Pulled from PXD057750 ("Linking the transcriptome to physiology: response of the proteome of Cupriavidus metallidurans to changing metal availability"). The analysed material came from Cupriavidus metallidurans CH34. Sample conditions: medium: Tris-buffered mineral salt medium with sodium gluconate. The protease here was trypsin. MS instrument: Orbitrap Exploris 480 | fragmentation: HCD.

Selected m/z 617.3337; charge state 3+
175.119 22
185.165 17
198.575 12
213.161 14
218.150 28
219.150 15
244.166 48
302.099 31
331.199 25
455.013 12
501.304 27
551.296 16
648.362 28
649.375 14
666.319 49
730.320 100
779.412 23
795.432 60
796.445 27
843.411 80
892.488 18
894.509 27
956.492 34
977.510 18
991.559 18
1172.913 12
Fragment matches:
730.320: b6
843.411: b7
795.432: y7
666.319: b6-CH4SO
244.166: y2
956.492: b8
648.362: y6
501.304: y5
894.509: y8
331.199: y3
892.488: b8-CH4SO
991.559: b9-CH4SO
185.165: internal LV-CO
551.296: b5-CH4SO
213.161: internal LV
Putative peptide: RM[Oxidation]PVDDILVFFGLSPK (confident)
Matched intensity: 72%
Backbone bonds with an ion: 8 of 15
Source protein: Ferredoxin--NADP reductase 2 (Rmet_2452, Q1LKJ7)
Position in protein: 259-274
Neutral mass: 1848.979 Da